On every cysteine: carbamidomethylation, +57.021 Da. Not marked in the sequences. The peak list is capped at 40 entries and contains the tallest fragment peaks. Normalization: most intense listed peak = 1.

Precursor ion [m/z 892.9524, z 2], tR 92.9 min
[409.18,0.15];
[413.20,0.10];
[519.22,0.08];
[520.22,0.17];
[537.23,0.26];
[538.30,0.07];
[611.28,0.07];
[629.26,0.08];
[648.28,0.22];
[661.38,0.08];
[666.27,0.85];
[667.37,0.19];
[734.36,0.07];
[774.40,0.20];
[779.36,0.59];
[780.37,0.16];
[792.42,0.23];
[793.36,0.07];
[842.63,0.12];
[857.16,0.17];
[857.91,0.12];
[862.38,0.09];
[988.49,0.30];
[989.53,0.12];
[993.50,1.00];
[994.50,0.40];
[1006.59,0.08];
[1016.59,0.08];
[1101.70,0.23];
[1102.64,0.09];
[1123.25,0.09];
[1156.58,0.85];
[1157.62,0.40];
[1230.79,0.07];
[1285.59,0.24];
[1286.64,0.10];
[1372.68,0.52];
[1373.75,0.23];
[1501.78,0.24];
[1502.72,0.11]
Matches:
* IGIESEYLTIEQFDK | confident
Molecular formula: C81H125N17O28 | Calculated mass: 1783.8880 Da | Error: +1.3 ppm | Intensity explained: 89% | Source protein: Xaa-pro aminopeptidase (pepP, Q5ZZM7) | Observed mass: 1783.890 Da
Marked peaks:
[409.18,0.15] (y3);
[413.20,0.10] (b4);
[519.22,0.08] (y4-H2O);
[520.22,0.17] (y4-NH3);
[537.23,0.26] (y4);
[538.30,0.07] (y4 13C);
[611.28,0.07] (b6-H2O);
[629.26,0.08] (b6);
[648.28,0.22] (y5-H2O);
[661.38,0.08] (n/a);
[666.27,0.85] (y5);
[667.37,0.19] (y5 13C);
[734.36,0.07] (n/a);
[774.40,0.20] (b7-H2O);
[779.36,0.59] (y6);
[780.37,0.16] (y6 13C);
[792.42,0.23] (b7);
[793.36,0.07] (b7 13C);
[842.63,0.12] (n/a);
[857.16,0.17] (n/a);
[857.91,0.12] (n/a);
[862.38,0.09] (y7-H2O);
[988.49,0.30] (b9-H2O);
[989.53,0.12] (b9-H2O 13C);
[993.50,1.00] (y8);
[994.50,0.40] (y8 13C);
[1006.59,0.08] (b9);
[1016.59,0.08] (n/a);
[1101.70,0.23] (n/a);
[1102.64,0.09] (n/a);
[1123.25,0.09] (n/a);
[1156.58,0.85] (y9);
[1157.62,0.40] (y9 13C);
[1230.79,0.07] (b11-H2O);
[1285.59,0.24] (y10);
[1286.64,0.10] (y10 13C);
[1372.68,0.52] (y11);
[1373.75,0.23] (y11 13C);
[1501.78,0.24] (y12);
[1502.72,0.11] (y12 13C)

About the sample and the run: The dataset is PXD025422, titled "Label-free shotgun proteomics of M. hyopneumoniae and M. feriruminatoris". The study's record names Mesomycoplasma hyopneumoniae 232 and Mycoplasma feriruminatoris. Experimental condition: strain: 232; material: cells; medium: Hayflick medium without glucose with 0.5% sodium pyruvate; time: 48 h growth. Proteolysis: trypsin. Run on LTQ Orbitrap Velos, fragmented with CID. Fragments were measured at unit resolution, so match them within 0.5 m/z.